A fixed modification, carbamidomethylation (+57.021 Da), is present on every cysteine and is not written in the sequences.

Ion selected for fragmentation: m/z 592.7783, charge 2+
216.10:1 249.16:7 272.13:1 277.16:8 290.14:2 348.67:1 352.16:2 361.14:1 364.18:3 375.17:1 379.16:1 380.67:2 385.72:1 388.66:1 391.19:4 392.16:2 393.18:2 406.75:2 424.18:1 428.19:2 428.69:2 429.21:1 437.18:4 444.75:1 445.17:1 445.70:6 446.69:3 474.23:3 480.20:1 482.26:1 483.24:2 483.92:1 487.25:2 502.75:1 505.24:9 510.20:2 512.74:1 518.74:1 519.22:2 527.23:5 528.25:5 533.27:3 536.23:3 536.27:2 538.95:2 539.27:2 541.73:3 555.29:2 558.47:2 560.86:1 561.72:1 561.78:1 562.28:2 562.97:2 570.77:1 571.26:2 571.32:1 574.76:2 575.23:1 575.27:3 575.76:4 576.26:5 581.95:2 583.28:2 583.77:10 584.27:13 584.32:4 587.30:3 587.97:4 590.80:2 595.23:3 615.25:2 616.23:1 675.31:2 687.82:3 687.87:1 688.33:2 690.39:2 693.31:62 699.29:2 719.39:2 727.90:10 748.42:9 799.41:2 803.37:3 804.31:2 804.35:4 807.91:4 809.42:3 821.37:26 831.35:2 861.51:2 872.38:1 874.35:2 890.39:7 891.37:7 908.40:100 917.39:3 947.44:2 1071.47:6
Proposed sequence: LYSQTSNTDR, probability 99%
Monoisotopic mass: 1183.5469 Da | Precursor mass error: -4.1 ppm | Precursor neutral mass: 1183.542 Da
Ions assigned: 249.16 = a2, 277.16 = b2, 290.14 = y2, 364.18 = b3, 391.19 = y3, 445.70 = y8-H2O++, 474.23 = b4-H2O, 480.20 = internal YSQT, 505.24 = y4, 527.23 = y9-H2O++, 536.23 = y9++, 576.26 = b5-NH3, 583.77 = precursor-H2O++, 584.27 = precursor-NH3++, 675.31 = y6-H2O, 693.31 = y6, 803.37 = y7-H2O, 804.35 = y7-NH3, 821.37 = y7, 890.39 = y8-H2O, 891.37 = y8-NH3, 908.40 = y8, 1071.47 = y9

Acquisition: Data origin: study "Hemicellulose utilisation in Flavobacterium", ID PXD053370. Sample organism: Flavobacterium sp. F52. The sample: material: whole cells; medium: minimal A medium with glucose. Proteins were digested with trypsin. Tandem mass spectra were obtained on Orbitrap Fusion.